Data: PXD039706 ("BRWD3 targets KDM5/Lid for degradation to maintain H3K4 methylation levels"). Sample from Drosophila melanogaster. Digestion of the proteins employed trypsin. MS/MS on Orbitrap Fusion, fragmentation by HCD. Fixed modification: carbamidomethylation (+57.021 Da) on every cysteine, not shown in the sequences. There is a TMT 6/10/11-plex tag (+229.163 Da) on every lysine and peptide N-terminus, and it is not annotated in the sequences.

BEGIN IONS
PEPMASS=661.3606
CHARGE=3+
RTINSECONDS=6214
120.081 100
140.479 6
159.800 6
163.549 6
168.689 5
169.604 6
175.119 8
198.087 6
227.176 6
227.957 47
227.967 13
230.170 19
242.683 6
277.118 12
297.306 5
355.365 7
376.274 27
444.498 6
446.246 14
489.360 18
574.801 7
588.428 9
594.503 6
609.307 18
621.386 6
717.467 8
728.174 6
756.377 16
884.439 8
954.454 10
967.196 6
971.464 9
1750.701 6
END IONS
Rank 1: TDYFQSFFEVLK (99%)
Modified residues: only the fixed ones
Monoisotopic mass: 1981.0603 Da
Mass error: -0.1 ppm
Backbone bonds with an ion: 9 of 11
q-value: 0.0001
From protein: polynucleotide adenylyltransferase (hrg, A0A0B4KG96)
Position in protein: 135-146
Fragment assignments: 120.081 [immonium F] | 376.274 [y(1)] | 230.170 [intact tag] | 609.307 [b(3)] | 489.360 [y(2)] | 756.377 [b(4)] | 446.246 [b(2)] | 277.118 [internal-FE] | 971.464 [b(6)] | 588.428 [y(3)] | 884.439 [b(5)] | 717.467 [y(4)]